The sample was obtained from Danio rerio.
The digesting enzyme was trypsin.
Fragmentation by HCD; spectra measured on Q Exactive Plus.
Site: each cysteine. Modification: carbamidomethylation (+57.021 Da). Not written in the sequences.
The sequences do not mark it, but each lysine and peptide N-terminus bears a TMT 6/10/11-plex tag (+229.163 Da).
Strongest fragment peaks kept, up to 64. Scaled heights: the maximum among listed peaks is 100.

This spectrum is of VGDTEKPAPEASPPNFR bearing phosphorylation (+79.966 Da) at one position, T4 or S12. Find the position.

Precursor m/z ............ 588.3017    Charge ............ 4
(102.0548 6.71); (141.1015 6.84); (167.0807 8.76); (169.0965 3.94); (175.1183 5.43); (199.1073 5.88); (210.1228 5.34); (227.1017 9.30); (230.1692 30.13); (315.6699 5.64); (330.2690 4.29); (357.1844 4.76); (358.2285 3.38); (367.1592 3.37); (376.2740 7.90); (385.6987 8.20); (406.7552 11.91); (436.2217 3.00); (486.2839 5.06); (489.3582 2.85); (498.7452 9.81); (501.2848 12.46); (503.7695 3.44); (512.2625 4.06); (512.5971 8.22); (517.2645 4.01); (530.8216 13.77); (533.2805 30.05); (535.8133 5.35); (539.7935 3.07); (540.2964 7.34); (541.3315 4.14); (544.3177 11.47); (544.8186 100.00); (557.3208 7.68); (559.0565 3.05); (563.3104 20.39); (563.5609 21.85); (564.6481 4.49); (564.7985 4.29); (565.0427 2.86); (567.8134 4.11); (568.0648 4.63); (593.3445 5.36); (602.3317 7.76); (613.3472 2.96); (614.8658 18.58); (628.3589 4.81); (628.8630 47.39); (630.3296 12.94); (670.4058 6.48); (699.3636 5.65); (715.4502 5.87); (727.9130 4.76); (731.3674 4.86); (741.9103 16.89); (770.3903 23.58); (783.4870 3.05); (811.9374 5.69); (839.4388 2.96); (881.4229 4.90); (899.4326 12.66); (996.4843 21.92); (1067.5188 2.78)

Localization to S12 is in line with b6(2+) at 544.8186, b8(2+) at 628.8630 and b10(2+) at 741.9103; localization to T4 is not. The residue carrying it is S12: VGDTEKPAPEAS[+79.9663]PPNFR.

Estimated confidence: very high, 99%
Ion assignments: 175.1183 [y1], 533.2805 [y4], 630.3296 [y5], 315.6699 [y5(2+)], 501.2848 [b3], 602.3317 [b4], 731.3674 [b5], 544.8186 [b6(2+)], 593.3445 [b7(2+)], 628.8630 [b8(2+)], 741.9103 [b10(2+)], 770.3903 [y7-H3PO4], 385.6987 [y7-H3PO4(2+)], 899.4326 [y8-H3PO4], 996.4843 [y9-H3PO4], 498.7452 [y9-H3PO4(2+)], 1067.5188 [y10-H3PO4], 535.8133 [b6-H2O(2+)], 811.9374 [b12-H3PO4(2+)], 141.1015 [internal PA-CO], 169.0965 [internal PA], 199.1073 [internal PE-CO], 227.1017 [internal PE], 102.0548 [immonium E], 230.1692 [tag ion]